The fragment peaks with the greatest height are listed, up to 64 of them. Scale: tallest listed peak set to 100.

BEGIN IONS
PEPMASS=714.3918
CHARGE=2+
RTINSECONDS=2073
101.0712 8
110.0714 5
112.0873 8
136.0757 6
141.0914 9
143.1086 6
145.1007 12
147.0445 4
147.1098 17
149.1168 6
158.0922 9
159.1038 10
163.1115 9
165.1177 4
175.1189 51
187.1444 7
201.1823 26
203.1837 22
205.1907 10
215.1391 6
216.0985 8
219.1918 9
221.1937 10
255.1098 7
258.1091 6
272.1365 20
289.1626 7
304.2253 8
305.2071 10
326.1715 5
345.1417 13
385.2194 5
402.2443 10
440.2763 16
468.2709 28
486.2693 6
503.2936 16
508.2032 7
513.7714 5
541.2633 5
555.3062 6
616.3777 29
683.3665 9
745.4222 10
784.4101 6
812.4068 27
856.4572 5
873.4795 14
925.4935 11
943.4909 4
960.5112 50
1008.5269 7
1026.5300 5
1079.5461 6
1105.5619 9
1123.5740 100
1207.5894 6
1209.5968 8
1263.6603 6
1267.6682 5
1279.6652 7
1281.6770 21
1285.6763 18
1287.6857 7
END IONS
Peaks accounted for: y1+ +R = 175.1189, y2+ +N = 289.1626, y3+ +L = 402.2443, y4+ +T = 503.2936, y5+ +L = 616.3777, y6+ +E = 745.4222, y7+ +Q = 873.4795, y8+ +S = 960.5112, b1+ +[iTRAQ8plex]-Y = 468.2709, b2+ +S = 555.3062, b3+ +Q = 683.3665, b4+ +E = 812.4068, b5+ +L = 925.4935, b6+ +T = 1026.5300, y1-NH3+ = 158.0922, y2-NH3+ = 272.1365, y3-NH3+ = 385.2194, y4-NH3+ = 486.2693, y7-NH3+ = 856.4572, y8-NH3+ = 943.4909, b6-H2O+ = 1008.5269, a1+ = 440.2763, a4+ = 784.4101, LT-CO internal = 187.1444, LT internal = 215.1391, SQ internal = 216.0985, QE internal = 258.1091, SQE internal = 345.1417, Imm-Q = 101.0712, Imm-R-NH3 = 112.0873, Imm-Y = 136.0757
Call: [iTRAQ8plex]-YSQELTLNR
ID confidence: 99%
Not ruled out: none in contention
Chemical formula: C55[13C]7H102N17[15N]O20; Monoisotopic mass: 1426.7723 Da; Precursor error: -2.3 ppm; Explained intensity: 51%; Backbone bonds with an ion: 8 of 8; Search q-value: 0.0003; Neutral mass: 1426.769 Da

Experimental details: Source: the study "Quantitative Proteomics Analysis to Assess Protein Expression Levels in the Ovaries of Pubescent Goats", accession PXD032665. Origin (species): Capra hircus. Sample details: strain: Anhui white goat; material: ovary; itraq mix: prepubertal and pubertal ovaries. Protease used: trypsin. The experiment used Q Exactive HF as its mass spectrometer.